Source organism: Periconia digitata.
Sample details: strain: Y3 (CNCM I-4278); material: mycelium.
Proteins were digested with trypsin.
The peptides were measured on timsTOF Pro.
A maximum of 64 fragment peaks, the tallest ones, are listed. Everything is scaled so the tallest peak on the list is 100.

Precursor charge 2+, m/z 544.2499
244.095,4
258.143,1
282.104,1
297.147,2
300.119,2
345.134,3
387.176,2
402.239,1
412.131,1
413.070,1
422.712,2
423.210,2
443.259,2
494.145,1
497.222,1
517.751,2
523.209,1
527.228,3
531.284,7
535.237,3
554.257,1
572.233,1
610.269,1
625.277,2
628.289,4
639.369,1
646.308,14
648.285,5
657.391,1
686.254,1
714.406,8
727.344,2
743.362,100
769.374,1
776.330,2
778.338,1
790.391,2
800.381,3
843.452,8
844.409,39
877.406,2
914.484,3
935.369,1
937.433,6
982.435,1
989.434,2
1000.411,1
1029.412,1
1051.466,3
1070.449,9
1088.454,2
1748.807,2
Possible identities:
#1 DQTPDEVQR (0.99)
PTMs: none | Monoisotopic mass: 1086.4942 Da | Explained intensity: 65% | Backbone bonds with an ion: 5 of 8 | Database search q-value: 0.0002 | Precursor neutral mass: 1086.485 Da | Stretches of unproven order: D1-Q2, V7-R9
Peak assignments: 244.095 = b2, 345.134 = b3, 402.239 = y3, 422.712 = y7^2, 531.284 = y4, 535.237 = precursor-H2O^2, 628.289 = y5-H2O, 646.308 = y5, 686.254 = b6, 743.362 = y6, 844.409 = y7